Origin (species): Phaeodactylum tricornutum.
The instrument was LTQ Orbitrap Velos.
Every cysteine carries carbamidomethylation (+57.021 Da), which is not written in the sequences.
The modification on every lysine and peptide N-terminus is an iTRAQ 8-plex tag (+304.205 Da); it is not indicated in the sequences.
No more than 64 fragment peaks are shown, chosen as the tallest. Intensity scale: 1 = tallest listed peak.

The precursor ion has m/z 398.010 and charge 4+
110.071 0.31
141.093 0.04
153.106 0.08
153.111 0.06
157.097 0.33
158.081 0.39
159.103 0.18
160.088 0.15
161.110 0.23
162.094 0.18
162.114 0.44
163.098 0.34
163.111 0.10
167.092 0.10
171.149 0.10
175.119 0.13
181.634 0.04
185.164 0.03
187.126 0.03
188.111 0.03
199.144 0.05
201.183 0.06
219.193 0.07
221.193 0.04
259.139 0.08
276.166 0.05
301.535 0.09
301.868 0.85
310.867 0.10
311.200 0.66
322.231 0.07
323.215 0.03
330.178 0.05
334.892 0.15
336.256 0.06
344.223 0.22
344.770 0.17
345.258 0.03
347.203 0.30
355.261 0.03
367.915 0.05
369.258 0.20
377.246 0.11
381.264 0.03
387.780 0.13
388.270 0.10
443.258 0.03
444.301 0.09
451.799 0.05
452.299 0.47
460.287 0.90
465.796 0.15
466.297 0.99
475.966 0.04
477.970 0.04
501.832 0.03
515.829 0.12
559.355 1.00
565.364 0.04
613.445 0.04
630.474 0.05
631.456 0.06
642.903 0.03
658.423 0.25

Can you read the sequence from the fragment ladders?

Precursor: m/z 398.010; charge: 4+; neutral mass: 1588.011 Da.

y ions, from the C-terminus, starting at water plus a proton (19.018):
y1 175.119: +156.101 = R
y2 276.166: +101.047 = T
y3 347.203: +71.037 = A
y4 460.287: +113.084 = L/I
y5 559.355: +99.068 = V
y6 658.423: +99.068 = V
Going from the last y ion to the whole peptide (MH+): 930.60 = a gap that this step does not resolve

From these steps alone: [930.60 Da]VVLATR. Read L as L or I.

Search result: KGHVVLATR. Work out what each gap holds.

[iTRAQ8plex]-K[iTRAQ8plex]GH weighs 930.586, for the gap of 930.60.
Calculated mass 1588.003 Da; observed 1588.011 Da.

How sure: secure, 99%
Ion assignments: 175.119 y1 +R | 276.166 y2 +T | 347.203 y3 +A | 460.287 y4 +L | 559.355 y5 +V | 658.423 y6 +V | 369.258 b1(2+) +K | 466.297 b3(2+) +GH | 311.200 b3(3+) | 515.829 b4(2+) +V | 344.223 b4(3+) | 565.364 b5(2+) +V | 377.246 b5(3+) | 259.139 y2-NH3 | 330.178 y3-NH3 | 443.258 y4-NH3 | 171.149 int VV-CO | 199.144 int VV | 110.071 H immonium